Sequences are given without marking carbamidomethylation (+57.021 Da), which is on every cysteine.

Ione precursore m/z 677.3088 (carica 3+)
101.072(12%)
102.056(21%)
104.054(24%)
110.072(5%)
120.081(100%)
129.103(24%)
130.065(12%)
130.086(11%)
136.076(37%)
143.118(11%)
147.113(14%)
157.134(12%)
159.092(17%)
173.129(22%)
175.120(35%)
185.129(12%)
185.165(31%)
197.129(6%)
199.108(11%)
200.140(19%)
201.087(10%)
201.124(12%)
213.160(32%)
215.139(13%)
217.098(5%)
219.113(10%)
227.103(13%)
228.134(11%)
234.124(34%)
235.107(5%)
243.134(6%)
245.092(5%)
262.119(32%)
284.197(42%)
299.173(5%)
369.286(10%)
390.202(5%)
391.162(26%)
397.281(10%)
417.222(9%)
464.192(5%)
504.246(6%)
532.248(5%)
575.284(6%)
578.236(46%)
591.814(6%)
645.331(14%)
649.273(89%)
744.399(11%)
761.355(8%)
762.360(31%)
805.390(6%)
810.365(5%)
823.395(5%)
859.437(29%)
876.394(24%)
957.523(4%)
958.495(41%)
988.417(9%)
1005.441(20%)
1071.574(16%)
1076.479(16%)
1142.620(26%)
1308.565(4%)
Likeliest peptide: NFELAFTMAENLANCER, 0.99
Mods: only the fixed ones
Molecular formula: C86H132N24O29S2
Calculated monoisotopic mass: 2028.9033 Da
Error: +0.6 ppm
Explained intensity: 56%
Organism: Homo sapiens
Observed mass: 2028.905 Da
Marked peaks:
- immonium E, 102.056
- immonium M, 104.054
- immonium F, 120.081
- internal LA-CO, 157.134
- y(1), 175.120
- internal LA, 185.129
- internal NL-CO, 200.140
- internal AE, 201.087
- internal EL-CO, 215.139
- internal AF, 219.113
- internal NL, 228.134
- a(2), 234.124
- internal EL, 243.134
- b(2)-NH3, 245.092
- b(2), 262.119
- internal NLA, 299.173
- internal FEL, 390.202
- b(3), 391.162
- y(3), 464.192
- b(4), 504.246
- b(5), 575.284
- y(4), 578.236
- y(5), 649.273
- y(6), 762.360
- b(7)-H2O, 805.390
- b(7), 823.395
- y(7), 876.394
- y(8)-NH3, 988.417
- y(8), 1005.441
- y(9), 1076.479
- y(11), 1308.565

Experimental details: The sample analysed here came from Homo sapiens. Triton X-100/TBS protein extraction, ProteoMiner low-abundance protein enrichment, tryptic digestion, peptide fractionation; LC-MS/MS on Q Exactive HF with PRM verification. Experimental condition: material: kidney tissue; method: LC-MS/MS, Q Exactive HF. Digest: trypsin. Precursors were fragmented using HCD.